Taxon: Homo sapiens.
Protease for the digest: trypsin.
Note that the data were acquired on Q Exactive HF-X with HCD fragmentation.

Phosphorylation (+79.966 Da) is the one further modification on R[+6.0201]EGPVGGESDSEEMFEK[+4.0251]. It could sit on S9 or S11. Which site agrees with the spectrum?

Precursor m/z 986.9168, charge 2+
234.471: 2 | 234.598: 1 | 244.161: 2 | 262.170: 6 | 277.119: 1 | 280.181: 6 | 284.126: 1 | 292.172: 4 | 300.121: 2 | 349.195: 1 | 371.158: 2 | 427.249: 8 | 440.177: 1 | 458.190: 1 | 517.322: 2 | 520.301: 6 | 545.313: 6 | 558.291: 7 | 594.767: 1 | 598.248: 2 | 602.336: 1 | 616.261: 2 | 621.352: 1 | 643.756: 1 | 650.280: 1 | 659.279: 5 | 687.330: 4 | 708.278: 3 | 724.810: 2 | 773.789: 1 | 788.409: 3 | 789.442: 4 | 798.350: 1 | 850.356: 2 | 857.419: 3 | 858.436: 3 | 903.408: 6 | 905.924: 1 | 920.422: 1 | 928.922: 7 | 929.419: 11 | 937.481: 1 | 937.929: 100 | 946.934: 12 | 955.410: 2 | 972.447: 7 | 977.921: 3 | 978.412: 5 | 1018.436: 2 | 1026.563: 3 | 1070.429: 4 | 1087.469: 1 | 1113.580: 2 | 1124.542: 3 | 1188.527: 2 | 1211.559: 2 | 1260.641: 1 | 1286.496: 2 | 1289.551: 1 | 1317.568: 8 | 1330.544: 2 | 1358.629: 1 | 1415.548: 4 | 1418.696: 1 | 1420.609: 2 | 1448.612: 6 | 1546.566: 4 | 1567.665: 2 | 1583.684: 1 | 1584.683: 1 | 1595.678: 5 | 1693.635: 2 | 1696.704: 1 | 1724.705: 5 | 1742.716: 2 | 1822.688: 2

The modified site is S9, giving R[+6.0201]EGPVGGES[+79.9663]DSEEMFEK[+4.0251]. Evidence: y7 at 903.408, y8 at 1018.436 and b10 at 1070.429. Fits S9. Does not fit S11.

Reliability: very high
Assigned peaks: y2 280.181 | y3 427.249 | y4 558.291 | y5 687.330 | y7 903.408 | y8 1018.436 | b2 292.172 | b3 349.195 | b5 545.313 | b6 602.336 | b8 788.409 | b9 955.410 | b10 1070.429 | b12 1286.496 | b12(2+) 643.756 | b13 1415.548 | b13(2+) 708.278 | b14 1546.566 | b14(2+) 773.789 | b15 1693.635 | b16 1822.688 | y2-H2O 262.170 | y9-H3PO4 1087.469 | y12-H3PO4 1330.544 | y15-H3PO4 1583.684 | b9-H3PO4 857.419 | b10-H3PO4 972.447 | b12-H3PO4 1188.527 | b12-H3PO4(2+) 594.767 | b13-H3PO4 1317.568 | b13-H3PO4(2+) 659.279 | b14-H3PO4 1448.612 | b14-H3PO4(2+) 724.810 | b15-H3PO4 1595.678 | b16-H3PO4 1724.705 | a5 517.322 | precursor-H3PO4(2+) 937.929 | precursor-H2O(2+) 977.921 | precursor-NH3(2+) 978.412 | int FE 277.119 | int EGP 284.126 | y15-H3PO4 iso1 1584.683